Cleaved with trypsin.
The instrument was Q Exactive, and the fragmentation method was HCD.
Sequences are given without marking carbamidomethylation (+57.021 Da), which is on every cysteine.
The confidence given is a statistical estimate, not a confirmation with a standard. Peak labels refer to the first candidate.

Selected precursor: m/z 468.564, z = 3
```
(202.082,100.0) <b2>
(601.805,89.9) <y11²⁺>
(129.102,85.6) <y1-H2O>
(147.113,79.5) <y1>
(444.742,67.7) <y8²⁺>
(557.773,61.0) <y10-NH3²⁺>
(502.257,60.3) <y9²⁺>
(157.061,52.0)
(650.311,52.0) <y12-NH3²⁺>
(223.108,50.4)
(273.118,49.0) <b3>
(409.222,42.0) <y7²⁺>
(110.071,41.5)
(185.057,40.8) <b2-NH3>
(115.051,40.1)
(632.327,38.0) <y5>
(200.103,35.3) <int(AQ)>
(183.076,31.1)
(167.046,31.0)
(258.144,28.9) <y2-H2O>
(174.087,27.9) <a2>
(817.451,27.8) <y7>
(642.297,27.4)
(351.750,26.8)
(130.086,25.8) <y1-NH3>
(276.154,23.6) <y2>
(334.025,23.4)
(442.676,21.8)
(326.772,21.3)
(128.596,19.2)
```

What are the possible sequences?
SNAQDAGKDLQEK
Estimated probability: 0.99

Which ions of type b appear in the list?
b2 and b3.

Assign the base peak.
Peak m/z 202.082 -> b2: the first 2 residues (SN), charge 1+.

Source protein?
Uncharacterized protein (LOC112279820, A0A2K1KWK7), residues 186 to 198 (shared; other genes: 1).